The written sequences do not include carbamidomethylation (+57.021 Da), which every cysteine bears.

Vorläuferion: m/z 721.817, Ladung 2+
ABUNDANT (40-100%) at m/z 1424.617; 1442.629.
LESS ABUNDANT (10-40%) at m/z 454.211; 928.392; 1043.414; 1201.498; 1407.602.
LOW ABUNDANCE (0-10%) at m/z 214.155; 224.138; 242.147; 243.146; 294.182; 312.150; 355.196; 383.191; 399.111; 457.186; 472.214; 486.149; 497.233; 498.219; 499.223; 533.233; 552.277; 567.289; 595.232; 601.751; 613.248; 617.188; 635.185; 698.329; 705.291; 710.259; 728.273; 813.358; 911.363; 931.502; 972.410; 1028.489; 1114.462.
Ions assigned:
a2: 214.155
b2-18: 224.138
b2: 242.147
y2: 294.182
b3-17: 312.150
b4-17: 383.191
y3: 454.211
b5-18: 497.233
b5-17: 498.219
y4: 567.289
b6-17: 613.248
y5: 698.329
b7-17: 728.273
y6: 813.358
y7-17: 911.363
y7: 928.392
b9-17: 972.410
y8: 1043.414
y9: 1114.462
y10: 1201.498
p: 1442.629
Putative peptide: QLSADDDMLCFK (99%)
Mods: only the fixed ones; Theoretical neutral mass: 1441.6218 Da; Intensity explained: 53%

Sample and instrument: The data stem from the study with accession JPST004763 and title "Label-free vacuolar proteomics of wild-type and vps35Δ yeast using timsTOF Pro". The sample under study is from Saccharomyces cerevisiae. The sample: strain: BY4741; material: isolated vacuoles; genotype: vps35 deletion; time: stationary phase. enzyme=trypsin. Data were collected on timsTOF Pro.